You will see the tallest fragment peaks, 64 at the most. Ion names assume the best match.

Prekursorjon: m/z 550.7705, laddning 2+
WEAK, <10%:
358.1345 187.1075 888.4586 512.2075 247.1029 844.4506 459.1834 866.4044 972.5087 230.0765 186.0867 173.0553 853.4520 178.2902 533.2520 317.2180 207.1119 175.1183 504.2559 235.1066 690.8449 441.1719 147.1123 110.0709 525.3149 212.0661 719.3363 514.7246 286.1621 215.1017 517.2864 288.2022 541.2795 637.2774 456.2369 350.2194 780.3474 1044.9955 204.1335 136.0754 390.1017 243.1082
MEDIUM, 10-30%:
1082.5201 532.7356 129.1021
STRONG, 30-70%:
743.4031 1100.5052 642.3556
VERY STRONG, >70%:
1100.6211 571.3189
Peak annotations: {"175.1183": "y(1)", "288.2022": "y(2)", "571.3189": "y(5)", "286.1621": "y(5)^2", "642.3556": "y(6)", "743.4031": "y(7)", "173.0553": "b(2)", "230.0765": "b(3)", "358.1345": "b(4)", "459.1834": "b(5)", "853.4520": "y(8)-H2O", "212.0661": "b(3)-H2O", "441.1719": "b(5)-H2O", "512.2075": "b(6)-H2O", "186.0867": "internal-GQ", "243.1082": "internal-GGQ"}
Suggested sequence: DGGQTAPAS[+27.9949]IR
Certainty: 0.85
Other contenders: anything else, probability 0.15
PTMs: formylation on S9
Formula: C44H73N15O18
Matched intensity: 46%
Backbone bonds with an ion: 7 of 10
Taxon: Mus musculus
Measured neutral mass: 1099.526 Da
Order not fixed by the main ion series: D1-G2, P7-S9

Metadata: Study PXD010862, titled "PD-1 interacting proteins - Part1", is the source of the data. The origin of the sample is Mus musculus. Experimental condition: material: CD4+ effector T cells; extract: Strep-Tactin affinity purification of PD-1 complexes. Enzyme: trypsin. Instrument: Orbitrap Fusion Lumos. Fragment peaks have been charge-reduced to 1+ wherever their charge could be determined.